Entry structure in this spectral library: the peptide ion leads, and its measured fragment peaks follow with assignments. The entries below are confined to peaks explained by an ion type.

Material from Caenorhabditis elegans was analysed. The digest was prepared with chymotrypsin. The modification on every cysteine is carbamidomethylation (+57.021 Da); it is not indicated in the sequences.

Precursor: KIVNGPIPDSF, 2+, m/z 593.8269
120.081 [36] <immonium F>
166.086 [62] <y1>
214.191 [8] <a2>
235.108 [20] <y2-H2O>
242.187 [8] <b2>
253.119 [54] <y2>
269.125 [7] <int(NGP)>
282.109 [9] <int(PDS-H2O)>
300.120 [61] <int(PDS)>
323.245 [8] <b3-H2O>
341.255 [12] <b3>
368.146 [7] <y3>
382.209 [19] <int(NGPI)>
438.273 [9] <b4-NH3>
447.188 [47] <y4-H2O>
455.299 [8] <b4>
465.199 [100] <y4>
495.294 [11] <b5-NH3>
512.320 [15] <b5>
609.373 [10] <b6>
694.462 [63] <a7>
704.444 [10] <b7-H2O>
705.430 [26] <b7-NH3>
722.457 [96] <b7>
934.536 [21] <b9>
1021.569 [9] <b10>
Confidence: confident, 99%